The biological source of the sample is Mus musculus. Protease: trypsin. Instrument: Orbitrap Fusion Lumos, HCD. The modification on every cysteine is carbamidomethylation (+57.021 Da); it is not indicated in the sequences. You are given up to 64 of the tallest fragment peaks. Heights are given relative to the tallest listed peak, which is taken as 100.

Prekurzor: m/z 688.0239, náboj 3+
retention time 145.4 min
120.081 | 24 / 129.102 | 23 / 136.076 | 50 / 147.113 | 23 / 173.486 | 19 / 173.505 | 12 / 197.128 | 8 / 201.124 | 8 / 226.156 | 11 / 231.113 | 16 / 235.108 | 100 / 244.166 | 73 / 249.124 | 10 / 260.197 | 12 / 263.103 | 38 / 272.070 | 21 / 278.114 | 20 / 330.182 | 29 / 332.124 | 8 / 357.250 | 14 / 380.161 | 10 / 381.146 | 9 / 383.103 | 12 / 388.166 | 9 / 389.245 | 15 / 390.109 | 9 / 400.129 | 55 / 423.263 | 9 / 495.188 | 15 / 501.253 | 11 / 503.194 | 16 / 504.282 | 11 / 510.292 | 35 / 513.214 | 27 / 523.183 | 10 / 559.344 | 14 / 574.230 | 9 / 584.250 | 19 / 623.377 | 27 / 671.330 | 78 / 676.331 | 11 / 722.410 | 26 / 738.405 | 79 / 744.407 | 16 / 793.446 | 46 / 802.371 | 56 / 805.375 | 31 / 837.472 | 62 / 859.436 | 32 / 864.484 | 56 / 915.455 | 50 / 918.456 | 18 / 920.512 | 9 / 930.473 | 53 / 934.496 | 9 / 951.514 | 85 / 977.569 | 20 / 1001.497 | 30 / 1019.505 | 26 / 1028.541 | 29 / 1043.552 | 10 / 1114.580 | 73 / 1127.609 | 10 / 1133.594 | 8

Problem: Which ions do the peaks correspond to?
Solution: {"imm(F)": 120.08, "y1-H2O": 129.10, "y1": 147.11, "y2-H2O": 226.16, "y2": 244.17, "y3": 357.25, "int(CNL)": 388.17, "int(DCN)": 390.11, "b9-H2O++": 501.25, "int(DCNL)": 503.19, "b4": 504.28, "b6": 676.33, "y6": 744.41, "b7": 805.38, "y7": 859.44, "b8": 918.46, "y8": 930.47, "b9-H2O": 1001.50, "b9": 1019.51, "y9": 1043.55, "b10-H2O": 1114.58}

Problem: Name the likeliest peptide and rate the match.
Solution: KFLDGDELTLADCNLLPK
Confidence: secure, 99%
Probable second peptide in the scan: FTVLLMPNGPMR, charge 2, m/z 688.37; its peaks: b2 249.12, y6 671.33, y7 802.37, y8 915.46, y9 1028.54, y10 1127.61